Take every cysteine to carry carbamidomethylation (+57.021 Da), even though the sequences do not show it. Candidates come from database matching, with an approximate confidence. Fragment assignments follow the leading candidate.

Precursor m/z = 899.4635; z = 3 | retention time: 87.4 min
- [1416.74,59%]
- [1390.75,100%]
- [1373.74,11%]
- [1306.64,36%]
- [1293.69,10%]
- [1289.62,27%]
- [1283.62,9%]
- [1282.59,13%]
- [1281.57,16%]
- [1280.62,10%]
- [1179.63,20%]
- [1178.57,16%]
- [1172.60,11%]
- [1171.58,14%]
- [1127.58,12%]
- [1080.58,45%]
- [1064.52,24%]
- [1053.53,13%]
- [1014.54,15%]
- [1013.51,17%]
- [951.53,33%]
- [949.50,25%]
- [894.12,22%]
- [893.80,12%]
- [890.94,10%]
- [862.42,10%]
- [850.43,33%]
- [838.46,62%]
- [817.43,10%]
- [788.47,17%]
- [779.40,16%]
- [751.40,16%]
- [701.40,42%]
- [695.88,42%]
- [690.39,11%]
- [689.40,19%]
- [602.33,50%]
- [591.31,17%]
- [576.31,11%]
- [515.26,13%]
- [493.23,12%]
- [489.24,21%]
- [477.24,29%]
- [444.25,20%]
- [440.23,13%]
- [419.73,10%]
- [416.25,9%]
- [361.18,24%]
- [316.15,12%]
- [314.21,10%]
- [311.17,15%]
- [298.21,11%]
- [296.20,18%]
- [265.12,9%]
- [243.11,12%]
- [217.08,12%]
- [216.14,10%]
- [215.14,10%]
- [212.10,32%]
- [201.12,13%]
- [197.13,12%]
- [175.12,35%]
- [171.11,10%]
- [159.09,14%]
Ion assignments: [(1390.75, "y12"), (838.46, "y7"), (602.33, "y5"), (1080.58, "y9"), (695.88, "y12^2+"), (701.40, "y6"), (1306.64, "b12"), (175.12, "y1"), (850.43, "b8"), (951.53, "y8"), (212.10, "int. PN"), (949.50, "b9"), (361.18, "y3"), (1064.52, "b10"), (489.24, "y4"), (444.25, "b4"), (591.31, "b5"), (779.40, "b7"), (1178.57, "b11"), (751.40, "y13-17^2+"), (311.17, "int. PNV"), (1053.53, "y19^2+"), (316.15, "int. SEV"), (243.11, "int. NQ"), (217.08, "int. SE"), (1293.69, "y11"), (419.73, "y7^2+"), (216.14, "b2"), (171.11, "int. AV"), (416.25, "a4")]
Likeliest peptide: KSEVFSTAVDNQPNVEIHVLQGER - near certain, 99%
Modified residues: none
Chemical formula: C116H186N34O40
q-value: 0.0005
Stretches of unproven order: K1-S2, E3-V4, S6-T7, N14-V15, G22-E23

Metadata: Enzyme: trypsin. Tandem mass spectra were obtained on Q Exactive.